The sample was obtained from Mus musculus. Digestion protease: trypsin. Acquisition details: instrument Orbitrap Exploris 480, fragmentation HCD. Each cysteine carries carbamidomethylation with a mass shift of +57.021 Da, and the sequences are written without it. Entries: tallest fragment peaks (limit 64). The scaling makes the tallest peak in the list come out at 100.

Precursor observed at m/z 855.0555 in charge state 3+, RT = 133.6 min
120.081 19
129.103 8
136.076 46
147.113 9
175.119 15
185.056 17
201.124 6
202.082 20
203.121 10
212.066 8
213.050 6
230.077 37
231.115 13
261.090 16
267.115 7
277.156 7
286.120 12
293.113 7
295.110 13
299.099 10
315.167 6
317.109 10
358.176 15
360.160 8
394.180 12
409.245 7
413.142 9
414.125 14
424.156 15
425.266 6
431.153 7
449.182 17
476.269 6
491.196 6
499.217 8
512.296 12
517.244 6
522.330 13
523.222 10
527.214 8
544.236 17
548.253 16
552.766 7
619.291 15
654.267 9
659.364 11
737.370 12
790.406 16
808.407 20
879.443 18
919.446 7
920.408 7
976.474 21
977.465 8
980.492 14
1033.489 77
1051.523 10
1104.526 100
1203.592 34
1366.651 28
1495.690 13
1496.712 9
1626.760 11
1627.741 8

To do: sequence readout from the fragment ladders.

Precursor: m/z 855.0555; charge: 3+; neutral mass: 2562.145 Da.

y series from the C-terminal end, starting value H2O + H+ (19.018):
y1 175.119: +156.101 = R
y3 425.266: +250.147 = maybe H + L/I; order not shown
y4 512.296: +87.030 = S
y5 659.364: +147.068 = F
y6 790.406: +131.042 = M
y7 919.446: +129.040 = E
y8 976.474: +57.028 = G
y9 1033.489: +57.015 = G
y10 1104.526: +71.037 = A
y11 1203.592: +99.066 = V
y12 1366.651: +163.059 = Y
y13 1495.690: +129.039 = E
Last y ion to whole peptide (MH+): 1067.46 = a gap, not read here

The b ladder begins at 1.007 (a proton) and is read from the N-terminus:
b2 230.077: +229.070 = maybe D + N; order not shown
b3 317.109: +87.032 = S
b4 431.153: +114.044 = N
b5 544.236: +113.083 = L/I

Between the cleavages of b 544.236 and y 1495.690, by the precursor mass: 524.23 = a gap, not read here

From these steps alone: <229.070>SNL<524.23>EYVAGGEMFS<250.147>R. I and L are not distinguished.

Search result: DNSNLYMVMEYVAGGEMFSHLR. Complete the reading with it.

DN accounts for the 229.070 gap (calc. 229.070).
YMVM accounts for the 524.23 gap (calc. 524.213).
HL accounts for the 250.147 gap (calc. 250.143).
The peptide's calculated mass is 2562.134 Da.

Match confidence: secure
Ion assignments: {"y10": 1104.526, "y9": 1033.489, "imm. Y": 136.076, "b2": 230.077, "y11": 1203.592, "y12": 1366.651, "y8": 976.474, "a2": 202.082, "imm. F": 120.081, "b5": 544.236, "int ME": 261.090, "y6": 790.406, "int MEY": 424.156, "y1": 175.119, "b4-NH3": 414.125, "int MV": 231.115, "y13": 1495.690, "int YM": 295.110, "int YMV": 394.180, "y4": 512.296, "y5": 659.364, "y14": 1626.760, "int MV-CO": 203.121, "b3": 317.109, "int VMEY": 523.222, "b3-H2O": 299.099, "b4-H2O": 413.142, "b5-NH3": 527.214, "b2-H2O": 212.066, "int VME": 360.160, "int YM-CO": 267.115, "y16-NH3++": 920.408, "y7": 919.446, "b4": 431.153, "int LY": 277.156, "int EY": 293.113, "y10++": 552.766, "int SNL": 315.167, "b2-NH3": 213.050, "y9++": 517.244, "int MVME": 491.196, "y3": 425.266}